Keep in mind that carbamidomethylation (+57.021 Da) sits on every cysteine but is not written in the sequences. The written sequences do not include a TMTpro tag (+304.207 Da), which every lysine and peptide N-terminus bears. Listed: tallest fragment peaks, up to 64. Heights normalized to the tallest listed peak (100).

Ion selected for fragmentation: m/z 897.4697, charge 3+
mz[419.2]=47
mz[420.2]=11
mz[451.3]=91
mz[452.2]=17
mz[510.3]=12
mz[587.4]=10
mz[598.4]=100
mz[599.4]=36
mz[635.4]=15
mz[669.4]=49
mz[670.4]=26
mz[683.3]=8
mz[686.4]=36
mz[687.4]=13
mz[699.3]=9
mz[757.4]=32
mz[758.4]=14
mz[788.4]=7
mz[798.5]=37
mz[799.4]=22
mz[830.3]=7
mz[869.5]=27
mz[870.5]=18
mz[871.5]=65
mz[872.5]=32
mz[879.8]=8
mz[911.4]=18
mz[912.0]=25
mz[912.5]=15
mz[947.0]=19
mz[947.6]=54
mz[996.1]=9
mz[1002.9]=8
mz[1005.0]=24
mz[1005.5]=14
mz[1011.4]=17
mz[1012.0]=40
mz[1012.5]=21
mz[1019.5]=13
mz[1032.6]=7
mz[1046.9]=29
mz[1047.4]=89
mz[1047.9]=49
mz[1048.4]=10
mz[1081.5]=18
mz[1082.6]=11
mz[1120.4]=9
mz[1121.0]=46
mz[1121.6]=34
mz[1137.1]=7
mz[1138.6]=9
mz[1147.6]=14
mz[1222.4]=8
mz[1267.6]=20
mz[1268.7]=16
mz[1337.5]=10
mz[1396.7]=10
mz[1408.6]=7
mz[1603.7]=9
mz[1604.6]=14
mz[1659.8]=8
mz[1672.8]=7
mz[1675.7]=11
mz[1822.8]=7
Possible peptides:
1) NPAVANPLGEEFDYAEAFK, firm, 99%
Formula: C111[13C]14H186N24[15N]4O37 | Share of listed intensity explained: 69% | Bond coverage: 16 of 18 | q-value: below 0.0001 | Protein match: Catalase-peroxidase (katG, A0A291Q0V3) | Position in protein: 52-70 | Neutral mass: 2689.387 Da | Residues whose order the peaks leave open: P2-A3, P7-L8
Fragment assignments:
mz[419.2]=47 b1
mz[420.2]=11 b1 iso1
mz[451.3]=91 y1
mz[452.2]=17 y1 iso1
mz[510.3]=12 ?
mz[587.4]=10 b3
mz[598.4]=100 y2
mz[599.4]=36 y2 iso1
mz[635.4]=15 ?
mz[669.4]=49 y3
mz[670.4]=26 y3 iso1
mz[683.3]=8 ?
mz[686.4]=36 b4
mz[687.4]=13 b4 iso1
mz[699.3]=9 b11^2
mz[757.4]=32 b5
mz[758.4]=14 b5 iso1
mz[788.4]=7 ?
mz[798.5]=37 y4
mz[799.4]=22 y4 iso1
mz[830.3]=7 b13^2
mz[869.5]=27 y5
mz[870.5]=18 y5 iso1
mz[871.5]=65 b6
mz[872.5]=32 b6 iso1
mz[879.8]=8 ?
mz[911.4]=18 b14^2
mz[912.0]=25 ?
mz[912.5]=15 ?
mz[947.0]=19 b15^2
mz[947.6]=54 ?
mz[996.1]=9 ?
mz[1002.9]=8 ?
mz[1005.0]=24 ?
mz[1005.5]=14 ?
mz[1011.4]=17 ?
mz[1012.0]=40 b16^2
mz[1012.5]=21 ?
mz[1019.5]=13 ?
mz[1032.6]=7 y6
mz[1046.9]=29 ?
mz[1047.4]=89 b17^2
mz[1047.9]=49 ?
mz[1048.4]=10 ?
mz[1081.5]=18 b8
mz[1082.6]=11 b8 iso1
mz[1120.4]=9 ?
mz[1121.0]=46 b18^2
mz[1121.6]=34 ?
mz[1137.1]=7 y18^2
mz[1138.6]=9 b9
mz[1147.6]=14 y7
mz[1222.4]=8 ?
mz[1267.6]=20 b10
mz[1268.7]=16 b10 iso1
mz[1337.5]=10 ?
mz[1396.7]=10 b11
mz[1408.6]=7 ?
mz[1603.7]=9 ?
mz[1604.6]=14 ?
mz[1659.8]=8 ?
mz[1672.8]=7 ?
mz[1675.7]=11 ?
mz[1822.8]=7 ?

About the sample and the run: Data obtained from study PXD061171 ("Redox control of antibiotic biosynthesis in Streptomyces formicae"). This sample is of Streptomyces formicae origin. The peptides come from proteins digested with trypsin. Mass spectrometer: Orbitrap Eclipse. Fragmentation method: CID. Low-resolution MS/MS; allow 0.5 m/z on fragment masses.